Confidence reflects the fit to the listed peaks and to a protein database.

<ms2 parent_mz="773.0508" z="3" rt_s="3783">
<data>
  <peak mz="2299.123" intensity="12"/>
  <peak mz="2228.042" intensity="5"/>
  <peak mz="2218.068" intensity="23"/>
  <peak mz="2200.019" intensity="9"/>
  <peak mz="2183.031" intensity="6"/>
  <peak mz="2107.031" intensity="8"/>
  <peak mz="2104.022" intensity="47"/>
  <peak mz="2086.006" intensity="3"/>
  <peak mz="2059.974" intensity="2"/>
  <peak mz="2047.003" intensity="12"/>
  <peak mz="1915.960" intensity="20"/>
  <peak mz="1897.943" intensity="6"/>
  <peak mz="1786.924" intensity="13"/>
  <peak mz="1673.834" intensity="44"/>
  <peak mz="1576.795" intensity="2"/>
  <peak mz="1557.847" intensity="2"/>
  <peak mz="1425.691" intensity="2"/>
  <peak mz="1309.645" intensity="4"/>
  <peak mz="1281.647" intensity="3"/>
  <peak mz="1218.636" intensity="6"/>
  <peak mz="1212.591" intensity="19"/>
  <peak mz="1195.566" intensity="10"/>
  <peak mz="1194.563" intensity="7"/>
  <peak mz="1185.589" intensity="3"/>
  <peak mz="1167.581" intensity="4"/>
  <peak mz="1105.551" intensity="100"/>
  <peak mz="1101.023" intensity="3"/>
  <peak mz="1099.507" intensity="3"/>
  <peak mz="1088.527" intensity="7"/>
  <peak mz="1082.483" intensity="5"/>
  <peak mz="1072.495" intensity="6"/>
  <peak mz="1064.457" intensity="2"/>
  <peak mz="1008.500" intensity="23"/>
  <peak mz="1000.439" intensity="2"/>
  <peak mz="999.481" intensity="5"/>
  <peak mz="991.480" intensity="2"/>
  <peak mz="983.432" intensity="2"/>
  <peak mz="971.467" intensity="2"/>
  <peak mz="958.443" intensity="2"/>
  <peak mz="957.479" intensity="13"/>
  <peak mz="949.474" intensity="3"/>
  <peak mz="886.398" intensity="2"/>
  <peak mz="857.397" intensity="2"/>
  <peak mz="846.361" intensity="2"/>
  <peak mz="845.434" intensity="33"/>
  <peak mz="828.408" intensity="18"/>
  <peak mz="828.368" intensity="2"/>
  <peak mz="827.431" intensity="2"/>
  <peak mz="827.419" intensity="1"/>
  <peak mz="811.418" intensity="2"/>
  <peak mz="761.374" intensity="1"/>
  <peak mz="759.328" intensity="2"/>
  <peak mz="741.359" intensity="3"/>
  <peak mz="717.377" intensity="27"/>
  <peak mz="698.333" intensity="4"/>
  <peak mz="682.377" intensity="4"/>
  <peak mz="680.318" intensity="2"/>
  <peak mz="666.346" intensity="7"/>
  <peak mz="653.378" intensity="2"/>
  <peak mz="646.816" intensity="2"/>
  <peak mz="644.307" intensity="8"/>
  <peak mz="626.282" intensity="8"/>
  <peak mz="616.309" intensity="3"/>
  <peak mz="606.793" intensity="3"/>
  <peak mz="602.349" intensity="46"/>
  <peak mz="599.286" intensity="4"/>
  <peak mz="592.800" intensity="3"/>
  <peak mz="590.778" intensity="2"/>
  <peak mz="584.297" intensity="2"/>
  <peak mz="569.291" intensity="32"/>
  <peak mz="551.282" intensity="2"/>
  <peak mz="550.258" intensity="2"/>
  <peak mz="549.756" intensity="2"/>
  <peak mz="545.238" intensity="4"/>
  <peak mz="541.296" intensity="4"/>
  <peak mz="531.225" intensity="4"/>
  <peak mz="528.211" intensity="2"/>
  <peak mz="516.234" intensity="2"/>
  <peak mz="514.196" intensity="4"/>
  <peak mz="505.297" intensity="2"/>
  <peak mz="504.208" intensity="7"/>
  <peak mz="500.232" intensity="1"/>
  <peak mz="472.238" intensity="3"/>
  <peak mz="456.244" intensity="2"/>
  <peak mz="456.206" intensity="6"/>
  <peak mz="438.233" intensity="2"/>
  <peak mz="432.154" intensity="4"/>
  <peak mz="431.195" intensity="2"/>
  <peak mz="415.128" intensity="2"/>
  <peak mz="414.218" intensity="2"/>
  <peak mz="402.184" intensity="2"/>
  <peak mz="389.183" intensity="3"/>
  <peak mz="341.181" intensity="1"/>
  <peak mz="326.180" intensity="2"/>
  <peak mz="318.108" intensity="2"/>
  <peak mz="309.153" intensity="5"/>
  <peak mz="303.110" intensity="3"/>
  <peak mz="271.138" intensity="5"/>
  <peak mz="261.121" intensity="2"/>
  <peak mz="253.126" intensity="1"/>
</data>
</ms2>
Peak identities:
1105.551: y10
2104.022: y19
602.349: y6
1673.834: y15
845.434: y8
569.291: int. PKDDL
717.377: y7
2218.068: y20
1008.500: y9
1915.960: y17
1212.591: b11
828.408: y8-NH3
1786.924: y16
2047.003: y18
1195.566: b11-NH3
644.307: b6
666.346: int. PKDDLP
1088.527: y10-NH3
504.208: int. PYQD
1218.636: y11
1897.943: y17-H2O
456.206: int. PKDD
271.138: b3
1082.483: b10-NH3
432.154: int. NGME
531.225: b5
1309.645: b12
514.196: b5-NH3
1101.023: y20-NH3^2
1099.507: b10
616.309: a6
949.474: y17-H2O^2
472.238: int. KDDL
606.793: b11^2
389.183: int. PYQ
2086.006: y19-H2O
303.110: int. NGM
1281.647: a12
741.359: b7
505.297: y5
550.258: b10^2
1576.795: y14
456.244: int. PSASI
827.431: y8-H2O
414.218: y8-H2O^2
991.480: y9-NH3
431.195: int. GMEI
261.121: int. PY
402.184: b4
646.816: b12-NH3^2
253.126: b3-H2O
341.181: int. PKD
Possible identities:
- VNGMEIPKDDLPYQDPSASIK - confident
PTMs: none | Calculated monoisotopic mass: 2316.1308 Da | Error: -0.1 ppm | Share of listed intensity explained: 78% | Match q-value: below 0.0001 | Precursor neutral mass: 2316.131 Da

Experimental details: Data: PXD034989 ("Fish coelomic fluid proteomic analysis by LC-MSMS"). The sample was digested using trypsin. The mass spectrometer used for acquisition was timsTOF Pro.